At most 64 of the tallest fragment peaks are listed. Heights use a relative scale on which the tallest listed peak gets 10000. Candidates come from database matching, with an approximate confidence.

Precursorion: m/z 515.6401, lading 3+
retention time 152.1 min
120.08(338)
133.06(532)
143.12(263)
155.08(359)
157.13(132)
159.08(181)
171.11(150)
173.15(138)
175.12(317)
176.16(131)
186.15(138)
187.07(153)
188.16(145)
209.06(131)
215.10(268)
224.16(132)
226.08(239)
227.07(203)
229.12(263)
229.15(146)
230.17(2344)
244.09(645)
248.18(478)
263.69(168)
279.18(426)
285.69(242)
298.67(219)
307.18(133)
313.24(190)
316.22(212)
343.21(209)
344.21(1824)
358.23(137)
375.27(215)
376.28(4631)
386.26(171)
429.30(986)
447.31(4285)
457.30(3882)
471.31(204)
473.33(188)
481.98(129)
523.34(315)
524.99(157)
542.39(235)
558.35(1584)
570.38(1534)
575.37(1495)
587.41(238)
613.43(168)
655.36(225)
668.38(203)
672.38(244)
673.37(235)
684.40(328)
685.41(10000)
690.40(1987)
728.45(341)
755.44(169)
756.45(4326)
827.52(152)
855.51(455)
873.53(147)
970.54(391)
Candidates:
* (tmt)-NLLDAVDQAK(tmt) (0.99)
Intensity explained: 85% | Backbone bonds with an ion: 9 of 9 | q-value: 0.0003 | Source protein: Protein-tyrosine kinase 2-beta (PTK2B, Q14289) | Position in protein: 989-998 | Order taken from the database: none
Peaks accounted for: 143.12 internal AV-CO | 159.08 internal DA-CO | 171.11 internal AV | 187.07 internal DA | 215.10 internal VD | 224.16 y2^2+ | 229.12 internal LD | 230.17 intact tag | 244.09 internal DQ | 316.22 a1 | 344.21 b1 | 376.28 y1 | 429.30 a2 | 447.31 y2 | 457.30 b2 | 542.39 a3 | 558.35 y3-NH3 | 570.38 b3 | 575.37 y3 | 668.38 b4-NH3 | 672.38 y4-H2O | 673.37 y4-NH3 | 685.41 b4 | 690.40 y4 | 728.45 a5 | 756.45 b5 | 827.52 a6 | 855.51 b6 | 970.54 b7

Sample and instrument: The origin of the sample is Homo sapiens. Protease for the digest: trypsin. Acquired on Q Exactive with HCD.